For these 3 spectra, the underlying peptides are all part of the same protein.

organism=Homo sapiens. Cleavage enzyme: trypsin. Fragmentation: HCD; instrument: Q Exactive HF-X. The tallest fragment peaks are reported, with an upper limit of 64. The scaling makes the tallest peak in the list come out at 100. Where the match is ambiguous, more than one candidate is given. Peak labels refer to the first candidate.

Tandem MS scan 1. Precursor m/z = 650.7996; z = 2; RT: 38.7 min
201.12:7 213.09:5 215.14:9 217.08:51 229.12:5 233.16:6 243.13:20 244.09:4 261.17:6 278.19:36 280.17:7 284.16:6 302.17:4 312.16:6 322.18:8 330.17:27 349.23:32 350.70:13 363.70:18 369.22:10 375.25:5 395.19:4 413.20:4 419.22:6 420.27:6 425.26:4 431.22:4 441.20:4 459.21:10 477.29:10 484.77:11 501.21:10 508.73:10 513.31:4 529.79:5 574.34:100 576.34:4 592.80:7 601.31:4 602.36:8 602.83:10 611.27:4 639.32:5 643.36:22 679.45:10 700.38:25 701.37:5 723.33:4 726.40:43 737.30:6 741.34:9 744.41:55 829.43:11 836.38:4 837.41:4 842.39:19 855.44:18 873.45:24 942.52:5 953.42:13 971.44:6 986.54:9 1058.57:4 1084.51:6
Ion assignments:
internal-DL-CO: 201.12
internal-LE-CO: 215.14
b2: 217.08
internal-DL: 229.12
internal-LE: 243.13
y2-NH3: 261.17
y2: 278.19
a3: 302.17
b3-H2O: 312.16
y7-H3PO4²⁺: 322.18
b3: 330.17
y3: 349.23
y4: 420.27
a4: 431.22
b4-H2O: 441.20
b4: 459.21
y5: 477.29
y6: 574.34
y7-H3PO4: 643.36
y7-H2O: 723.33
y7: 741.34
y8-H3PO4: 744.41
y8: 842.39
y9-H3PO4: 873.45
y9-H2O: 953.42
y9: 971.44
y10-H3PO4: 986.54
y10: 1084.51
Top candidate: TDLETS[Phospho]PGAAPR[Label:13C(6)] 0.99

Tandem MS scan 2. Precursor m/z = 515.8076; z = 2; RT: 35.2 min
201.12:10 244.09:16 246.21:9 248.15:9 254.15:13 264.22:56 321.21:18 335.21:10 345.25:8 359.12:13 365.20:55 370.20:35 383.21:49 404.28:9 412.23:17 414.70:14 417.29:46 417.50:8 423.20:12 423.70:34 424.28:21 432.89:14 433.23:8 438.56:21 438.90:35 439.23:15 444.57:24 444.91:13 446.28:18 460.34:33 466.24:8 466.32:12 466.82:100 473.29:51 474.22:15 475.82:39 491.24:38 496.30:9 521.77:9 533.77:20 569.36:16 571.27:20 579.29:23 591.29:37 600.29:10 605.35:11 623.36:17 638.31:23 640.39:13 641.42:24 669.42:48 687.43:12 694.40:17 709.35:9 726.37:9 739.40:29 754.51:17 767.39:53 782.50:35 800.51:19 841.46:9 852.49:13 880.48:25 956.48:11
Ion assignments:
y2-H2O: 246.21
y2: 264.22
b6-H3PO4²⁺: 335.21
b3: 404.28
y4: 460.34
precursor-H3PO4²⁺: 466.82
b4-H3PO4: 473.29
b4: 571.27
b6-H3PO4: 669.42
a6: 739.40
b6: 767.39
b7-H3PO4: 782.50
b7: 880.48
Top candidate: LQR[Label:13C(6)]S[Phospho]PVLK[Label:2H(4)] 0.98

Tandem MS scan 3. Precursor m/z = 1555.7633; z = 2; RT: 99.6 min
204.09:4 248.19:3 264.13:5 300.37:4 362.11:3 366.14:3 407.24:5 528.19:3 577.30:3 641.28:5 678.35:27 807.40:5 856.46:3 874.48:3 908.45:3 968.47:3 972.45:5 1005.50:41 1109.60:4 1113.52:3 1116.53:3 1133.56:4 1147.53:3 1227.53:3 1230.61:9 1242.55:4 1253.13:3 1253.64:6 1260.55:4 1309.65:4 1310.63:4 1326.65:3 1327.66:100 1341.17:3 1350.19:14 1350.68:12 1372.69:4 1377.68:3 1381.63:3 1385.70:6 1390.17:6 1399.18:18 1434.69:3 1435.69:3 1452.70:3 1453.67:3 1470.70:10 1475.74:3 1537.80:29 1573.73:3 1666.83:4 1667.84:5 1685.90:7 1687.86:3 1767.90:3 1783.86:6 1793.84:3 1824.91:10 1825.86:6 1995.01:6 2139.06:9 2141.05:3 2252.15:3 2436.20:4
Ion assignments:
internal-PPS[Phospho]: 362.11
y3: 407.24
b6-H3PO4: 577.30
y6: 678.35
y7: 807.40
b9-H3PO4: 874.48
y8: 908.45
b9: 972.45
y9: 1005.50
y10-NH3: 1116.53
y10: 1133.56
y11: 1230.61
y25-H3PO4²⁺: 1253.13
y25-H3PO4²⁺ 13C: 1253.64
y12-H2O: 1309.65
y12-NH3: 1310.63
y12: 1327.66
y27-H3PO4²⁺: 1350.19
y28-H3PO4²⁺: 1385.70
y27-H2O²⁺: 1390.17
y27²⁺: 1399.18
y28²⁺: 1434.69
b16-H3PO4: 1475.74
y14: 1537.80
b16: 1573.73
y15: 1666.83
y15 13C: 1667.84
b18-H3PO4: 1685.90
y16: 1767.90
b18: 1783.86
y17: 1824.91
y19: 1995.01
y21: 2139.06
y22: 2252.15
y24: 2436.20
Top candidate: LEAPPS[Phospho]PSLGSGLGTEPLPPQPTEPSSPER[Label:13C(6)] 0.85 or LEAPPSPS[Phospho]LGSGLGTEPLPPQPTEPSSPER[Label:13C(6)] 0.10
Localization is not certain.

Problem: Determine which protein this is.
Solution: Capping protein, Arp2/3 and myosin-I linker protein 2 (CARMIL2, Q6F5E8).

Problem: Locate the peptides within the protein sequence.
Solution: TDLETSPGAAPR (1115-1126), LQRSPVLK (1378-1385), LEAPPSPSLGSGLGTEPLPPQPTEPSSPER (1390-1419).

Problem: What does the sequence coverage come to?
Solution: A total of 50 of 1435 residues (3%).